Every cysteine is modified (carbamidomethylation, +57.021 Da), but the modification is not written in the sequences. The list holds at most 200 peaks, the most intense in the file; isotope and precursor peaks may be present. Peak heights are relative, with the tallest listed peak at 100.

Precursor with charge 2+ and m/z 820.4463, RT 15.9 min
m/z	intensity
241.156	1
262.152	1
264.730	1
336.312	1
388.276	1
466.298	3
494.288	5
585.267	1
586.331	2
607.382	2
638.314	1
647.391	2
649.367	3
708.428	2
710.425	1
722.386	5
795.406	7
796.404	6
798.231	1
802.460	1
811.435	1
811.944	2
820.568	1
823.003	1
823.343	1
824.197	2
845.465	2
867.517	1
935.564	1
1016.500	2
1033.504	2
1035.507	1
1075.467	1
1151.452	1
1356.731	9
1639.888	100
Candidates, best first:
  PVSPLITHPLHADSR (99%)
Modifications: none
Formula: C73H118N22O21
Error: -3.7 ppm
Measured neutral mass: 1638.878 Da
Order taken from the database: P1-V2, P4-L5, P9-L10, H11-D13, S14-R15
Peak labels: 262.152 [y2], 466.298 [a5], 494.288 [b5], 585.267 [y5], 607.382 [b6], 708.428 [b7], 722.386 [y13++], 795.406 [y7], 796.404 [y7 13C], 811.435 [precursor-H2O++], 811.944 [precursor-NH3++], 1016.500 [y9-NH3], 1033.504 [y9], 1356.731 [y12], 1639.888 [precursor]

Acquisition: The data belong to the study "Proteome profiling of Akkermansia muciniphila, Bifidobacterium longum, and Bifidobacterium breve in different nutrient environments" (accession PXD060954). The specimen is from Akkermansia muciniphila ATCC BAA-835. Experimental condition: strain: ATCC BAA-835; treatment: monoculture; medium: BHI base medium; material: cell pellet; time: 24 h. The peptides come from proteins digested with trypsin. Note that the instrument was timsTOF Pro.